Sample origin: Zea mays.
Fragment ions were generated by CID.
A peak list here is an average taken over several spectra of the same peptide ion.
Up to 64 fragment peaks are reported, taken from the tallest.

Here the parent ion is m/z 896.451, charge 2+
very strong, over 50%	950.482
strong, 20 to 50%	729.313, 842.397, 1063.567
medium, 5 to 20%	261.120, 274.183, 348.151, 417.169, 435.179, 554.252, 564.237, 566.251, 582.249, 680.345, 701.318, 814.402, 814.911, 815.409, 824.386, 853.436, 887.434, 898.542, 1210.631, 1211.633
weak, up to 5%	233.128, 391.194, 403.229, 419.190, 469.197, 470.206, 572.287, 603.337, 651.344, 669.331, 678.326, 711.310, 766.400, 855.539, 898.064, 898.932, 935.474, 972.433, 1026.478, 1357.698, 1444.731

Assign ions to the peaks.
| m/z | ion |
|---|---|
| 274.18 | y2 +VR |
| 403.23 | y3 +E |
| 603.34 | y5 +IS |
| 766.40 | y6 +Y |
| 853.44 | y7 +S |
| 950.48 | y8 +P |
| 1063.57 | y9 +I |
| 1210.63 | y10 +F |
| 1357.70 | y11 +F |
| 1444.73 | y12 +S |
| 814.91 | y14(2+) +PS |
| 261.12 | b2 +YP |
| 348.15 | b3 +S |
| 435.18 | b4 +S |
| 582.25 | b5 +F |
| 729.31 | b6 +F |
| 842.40 | b7 +I |
| 1026.48 | b9 +PS |
| 417.17 | b4-H2O |
| 564.24 | b5-H2O |
| 711.31 | b6-H2O |
| 824.39 | b7-H2O |
| 233.13 | a2 |
| 554.25 | a5 |
| 701.32 | a6 |
| 814.40 | a7 |
| 887.43 | prec-H2O(2+) |
| 419.19 | int(PSSF) |
| 469.20 | int(SSFF) |
| 566.25 | int(PSSFF) |
| 815.41 | y14(2+)+i |
| 1211.63 | y10+i |

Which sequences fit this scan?
YPSSFFIPSYISEVR
Assignment confidence: secure
Close rivals: -

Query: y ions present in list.
y2, y3, y5, y6, y7, y8, y9, y10, y11, y12 and y14.

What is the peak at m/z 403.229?
What appears at m/z 403.229 is y3, namely the last 3 residues (EVR), charge 1+.